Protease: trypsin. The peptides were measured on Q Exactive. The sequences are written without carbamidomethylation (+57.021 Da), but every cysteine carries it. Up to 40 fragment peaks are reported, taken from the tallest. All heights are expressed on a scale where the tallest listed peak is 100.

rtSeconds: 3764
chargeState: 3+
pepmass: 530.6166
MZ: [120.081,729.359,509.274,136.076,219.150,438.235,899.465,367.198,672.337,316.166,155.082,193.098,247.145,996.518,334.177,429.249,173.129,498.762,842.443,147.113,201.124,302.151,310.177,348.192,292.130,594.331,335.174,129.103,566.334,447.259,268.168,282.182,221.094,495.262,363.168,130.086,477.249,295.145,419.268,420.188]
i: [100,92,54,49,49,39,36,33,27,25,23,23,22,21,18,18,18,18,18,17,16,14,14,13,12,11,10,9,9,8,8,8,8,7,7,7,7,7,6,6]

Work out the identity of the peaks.
120.081 is imm F, 729.359 is y7, 509.274 is y5, 136.076 is imm Y, 219.150 is a2, 438.235 is y4, 899.465 is y9, 367.198 is y3, 672.337 is y6, 316.166 is b3-H2O, 155.082 is internal PG, 193.098 is internal GY-CO, 247.145 is b2, 996.518 is y10, 334.177 is b3, 429.249 is b4-H2O, 173.129 is internal SL-CO, 498.762 is y10++, 842.443 is y8, 147.113 is y1, 201.124 is internal SL, 302.151 is internal FPG, 310.177 is y2, 348.192 is internal SLF, 292.130 is internal GYA, 594.331 is b5, 129.103 is y1-H2O, 566.334 is a5, 447.259 is b4, 268.168 is internal PGL, 221.094 is internal GY, 363.168 is internal GYAA, 130.086 is y1-NH3, 419.268 is a4

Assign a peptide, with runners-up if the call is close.
FVSLFPGLGYAAGYK [99%]

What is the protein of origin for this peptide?
Mitochondrial GTP/GDP carrier protein 1 (FUG_LOCUS541981, A0A2H3HHN7, Gibberella zeae), residues 70 to 84.

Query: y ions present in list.
y1, y2, y3, y4, y5, y6, y7, y8, y9 and y10.

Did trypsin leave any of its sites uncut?
Zero.